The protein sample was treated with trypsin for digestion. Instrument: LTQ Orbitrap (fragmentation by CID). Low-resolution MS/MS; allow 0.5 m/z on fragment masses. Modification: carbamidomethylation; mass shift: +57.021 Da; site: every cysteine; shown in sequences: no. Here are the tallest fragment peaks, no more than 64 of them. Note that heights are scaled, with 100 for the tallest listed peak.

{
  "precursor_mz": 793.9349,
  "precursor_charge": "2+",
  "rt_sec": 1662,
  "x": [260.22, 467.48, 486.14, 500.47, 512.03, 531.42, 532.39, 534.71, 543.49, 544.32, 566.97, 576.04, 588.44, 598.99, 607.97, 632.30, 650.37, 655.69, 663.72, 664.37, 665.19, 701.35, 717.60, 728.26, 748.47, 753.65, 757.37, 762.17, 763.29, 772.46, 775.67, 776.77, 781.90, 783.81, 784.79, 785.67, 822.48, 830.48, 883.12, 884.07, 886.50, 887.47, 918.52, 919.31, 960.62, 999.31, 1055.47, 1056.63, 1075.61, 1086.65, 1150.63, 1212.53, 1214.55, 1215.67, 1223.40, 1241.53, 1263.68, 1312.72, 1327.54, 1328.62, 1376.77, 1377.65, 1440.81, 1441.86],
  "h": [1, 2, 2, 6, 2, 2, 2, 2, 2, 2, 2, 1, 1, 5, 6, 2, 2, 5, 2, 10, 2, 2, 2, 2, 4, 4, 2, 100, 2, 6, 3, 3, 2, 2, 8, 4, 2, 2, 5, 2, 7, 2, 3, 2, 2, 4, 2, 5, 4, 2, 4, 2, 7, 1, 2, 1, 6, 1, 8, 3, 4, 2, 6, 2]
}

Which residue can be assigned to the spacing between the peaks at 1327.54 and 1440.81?
The step is 113.27; leucine or isoleucine (L/I) has residue mass 113.08 and matches it.

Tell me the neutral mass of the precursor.
First m/z − 1.00728, then × 2: 1585.855 Da.

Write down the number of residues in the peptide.
A total of 13 residues.

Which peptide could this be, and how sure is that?
M[Oxidation]NLRPEEISQIIK, 99%

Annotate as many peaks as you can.
664.37 b11++ | 701.35 y6 | 757.37 b6 | 886.50 b7 | 887.47 b7 isotope | 999.31 b8 | 1056.63 y9 | 1086.65 b9 | 1214.55 b10 | 1215.67 b10 isotope | 1327.54 b11 | 1328.62 b11 isotope | 1440.81 b12 | 1441.86 b12 isotope

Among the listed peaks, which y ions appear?
y6 and y9.

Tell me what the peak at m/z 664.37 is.
m/z 664.37 corresponds to b11++, i.e. the first 11 residues (MNLRPEEISQI), charge 2+.

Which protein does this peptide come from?
ATP synthase subunit alpha (atpA_2, A0A1F2PFK5, Acetobacterium wieringae), residues 1 to 13.